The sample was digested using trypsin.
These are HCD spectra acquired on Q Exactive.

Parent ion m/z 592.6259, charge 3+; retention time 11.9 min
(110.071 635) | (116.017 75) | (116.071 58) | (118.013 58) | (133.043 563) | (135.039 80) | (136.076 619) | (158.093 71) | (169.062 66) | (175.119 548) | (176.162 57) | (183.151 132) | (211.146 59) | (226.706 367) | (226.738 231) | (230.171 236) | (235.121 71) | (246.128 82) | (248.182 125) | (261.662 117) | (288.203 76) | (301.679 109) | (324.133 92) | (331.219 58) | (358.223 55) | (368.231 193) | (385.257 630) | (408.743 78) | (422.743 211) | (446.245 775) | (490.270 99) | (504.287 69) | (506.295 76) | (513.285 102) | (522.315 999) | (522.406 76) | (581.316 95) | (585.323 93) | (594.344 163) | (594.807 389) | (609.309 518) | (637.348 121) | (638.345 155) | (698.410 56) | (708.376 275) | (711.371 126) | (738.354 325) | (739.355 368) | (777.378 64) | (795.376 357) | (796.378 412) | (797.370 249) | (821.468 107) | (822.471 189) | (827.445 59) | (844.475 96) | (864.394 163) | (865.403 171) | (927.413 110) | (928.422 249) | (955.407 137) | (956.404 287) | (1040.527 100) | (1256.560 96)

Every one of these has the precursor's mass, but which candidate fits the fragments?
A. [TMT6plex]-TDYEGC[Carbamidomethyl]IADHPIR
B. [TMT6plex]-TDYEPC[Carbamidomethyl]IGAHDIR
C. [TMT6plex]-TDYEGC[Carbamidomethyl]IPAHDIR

[TMT6plex]-TDYEGC[Carbamidomethyl]IADHPIR, choice A.

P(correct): 0.90
Annotated peaks: 522.315 y4, 446.245 b2, 110.071 imm(H), 385.257 y3, 136.076 imm(Y), 133.043 imm(C(cam)), 175.119 y1, 609.309 b3, 795.376 b5, 738.354 b4, 708.376 y6, 230.171 tag ion, 368.231 y3-NH3, 955.407 b6, 183.151 internal PI-CO, 637.348 y5, 261.662 y4++, 927.413 a6, 821.468 y7, 581.316 a3, 324.133 internal ADH, 288.203 y2, 235.121 internal HP, 158.093 y1-NH3, 211.146 internal PI, 331.219 b1